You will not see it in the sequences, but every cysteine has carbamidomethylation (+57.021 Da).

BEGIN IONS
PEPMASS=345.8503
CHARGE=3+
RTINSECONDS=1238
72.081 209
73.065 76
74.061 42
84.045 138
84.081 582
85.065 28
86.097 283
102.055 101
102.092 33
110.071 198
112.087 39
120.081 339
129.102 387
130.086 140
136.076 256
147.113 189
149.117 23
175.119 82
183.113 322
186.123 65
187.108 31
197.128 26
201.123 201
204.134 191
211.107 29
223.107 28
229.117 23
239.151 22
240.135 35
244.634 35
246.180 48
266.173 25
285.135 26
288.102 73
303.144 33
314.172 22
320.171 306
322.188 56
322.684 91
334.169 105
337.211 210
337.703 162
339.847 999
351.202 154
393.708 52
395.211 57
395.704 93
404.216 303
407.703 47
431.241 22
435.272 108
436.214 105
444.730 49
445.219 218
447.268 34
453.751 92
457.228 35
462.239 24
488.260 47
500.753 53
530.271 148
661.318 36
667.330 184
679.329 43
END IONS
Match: EVYRHFGK, probability 99%
Modified residues: none | Elemental formula: C48H70N14O12 | Calculated monoisotopic mass: 1034.5298 Da | Precursor error: -0.7 ppm | Backbone bonds with an ion: 7 of 7 | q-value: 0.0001 | Protein match: Large ribosomal subunit protein eL18 (RPL18, Q07020)
Fragment assignments: 339.847 is precursor-H2O(3+) | 84.081 is imm(K-NH3) | 129.102 is y1-H2O | 120.081 is imm(F) | 320.171 is internal YR | 404.216 is y6(2+) | 136.076 is imm(Y) | 445.219 is b7(2+) | 72.081 is imm(V) | 201.123 is a2 | 110.071 is imm(H) | 204.134 is y2 | 147.113 is y1 | 667.330 is b5-H2O | 351.202 is y3 | 530.271 is b4-H2O | 130.086 is y1-NH3 | 84.045 is imm(E-H2O) | 334.169 is b5-H2O(2+) | 436.214 is b7-H2O(2+) | 102.055 is a1 | 395.704 is y6-NH3(2+) | 453.751 is y7(2+) | 322.684 is y5(2+) | 186.123 is y2-H2O | 488.260 is y4 | 407.703 is b6-H2O(2+) | 74.061 is y1(2+) | 112.087 is imm(R-NH3) | 244.634 is y4(2+) | 457.228 is internal YRH | 187.108 is y2-NH3 | 211.107 is b2-H2O | 285.135 is internal HF | 229.117 is b2 | 314.172 is y5-NH3(2+)

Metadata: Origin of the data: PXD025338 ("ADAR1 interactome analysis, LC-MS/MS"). Sample species: Homo sapiens. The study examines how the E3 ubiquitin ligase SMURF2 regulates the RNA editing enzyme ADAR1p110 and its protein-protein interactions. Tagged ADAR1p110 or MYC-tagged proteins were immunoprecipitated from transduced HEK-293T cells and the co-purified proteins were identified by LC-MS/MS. The digesting enzyme was trypsin. MS2 spectra: HCD, acquired on Q Exactive.